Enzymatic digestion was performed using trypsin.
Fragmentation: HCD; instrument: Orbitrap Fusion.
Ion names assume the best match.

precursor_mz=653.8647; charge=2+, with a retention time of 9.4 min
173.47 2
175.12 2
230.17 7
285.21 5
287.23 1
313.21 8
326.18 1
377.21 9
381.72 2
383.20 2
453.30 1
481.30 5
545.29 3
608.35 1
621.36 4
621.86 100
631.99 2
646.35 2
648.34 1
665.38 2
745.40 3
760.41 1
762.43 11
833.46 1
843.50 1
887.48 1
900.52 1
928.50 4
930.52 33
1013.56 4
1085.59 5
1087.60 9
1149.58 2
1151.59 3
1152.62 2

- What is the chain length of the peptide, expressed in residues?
  A total of 11 residues.

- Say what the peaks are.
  [(621.86, "precursor-CH4SO++"), (930.52, "y10"), (762.43, "y8"), (377.21, "b1"), (230.17, "intact tag"), (481.30, "b3-CH4SO"), (545.29, "b3"), (745.40, "y8-NH3"), (381.72, "y8++"), (175.12, "y1"), (665.38, "y7"), (383.20, "y4-NH3"), (833.46, "y9"), (843.50, "b7-CH4SO"), (900.52, "b8-CH4SO"), (326.18, "y3-NH3")]

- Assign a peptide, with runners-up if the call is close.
  [+229.1629]-M[+15.9949]PAPPPAGPAR
Probability correct: 0.99
Alternative assignments: none in contention

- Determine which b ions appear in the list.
  b1 and b3.